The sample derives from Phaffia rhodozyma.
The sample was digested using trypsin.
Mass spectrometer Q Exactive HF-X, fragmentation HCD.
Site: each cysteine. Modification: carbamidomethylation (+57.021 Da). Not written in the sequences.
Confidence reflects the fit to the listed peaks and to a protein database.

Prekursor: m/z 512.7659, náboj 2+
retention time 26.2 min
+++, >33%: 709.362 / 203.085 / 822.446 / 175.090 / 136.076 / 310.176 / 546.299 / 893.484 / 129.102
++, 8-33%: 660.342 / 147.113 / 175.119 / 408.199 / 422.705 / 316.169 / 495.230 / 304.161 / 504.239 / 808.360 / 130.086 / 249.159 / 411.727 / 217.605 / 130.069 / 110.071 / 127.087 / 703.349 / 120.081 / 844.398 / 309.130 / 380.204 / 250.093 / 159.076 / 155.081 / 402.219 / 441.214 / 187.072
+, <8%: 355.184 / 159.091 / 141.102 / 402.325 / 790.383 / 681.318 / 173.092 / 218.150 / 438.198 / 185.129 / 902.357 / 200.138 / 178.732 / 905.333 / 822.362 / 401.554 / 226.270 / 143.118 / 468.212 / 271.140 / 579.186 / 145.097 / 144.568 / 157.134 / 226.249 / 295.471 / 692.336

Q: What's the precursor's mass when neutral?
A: 1023.517 Da, i.e. (m/z − 1.00728) × 2.

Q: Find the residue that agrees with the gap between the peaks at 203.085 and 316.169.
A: The gap comes to 113.084. The residue that fits is leucine or isoleucine (L/I), residue mass 113.084.

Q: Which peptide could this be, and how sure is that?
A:
1. MALYK(gg)ER	99%

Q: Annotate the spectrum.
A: y4 (709.362) | b2 (203.085) | y5 (822.446) | a2 (175.090) | immonium Y (136.076) | y3 (546.299) | y6 (893.484) | y1 (175.119) | b3 (316.169) | y2 (304.161) | y5(2+) (411.727) | y4(2+) (355.184) | AL internal (185.129) | AL-CO internal (157.134) | y4-NH3 (692.336)

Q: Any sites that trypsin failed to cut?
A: No missed sites.

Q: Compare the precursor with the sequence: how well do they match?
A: By calculation the m/z is 512.7659, which means an error of +0.1 ppm.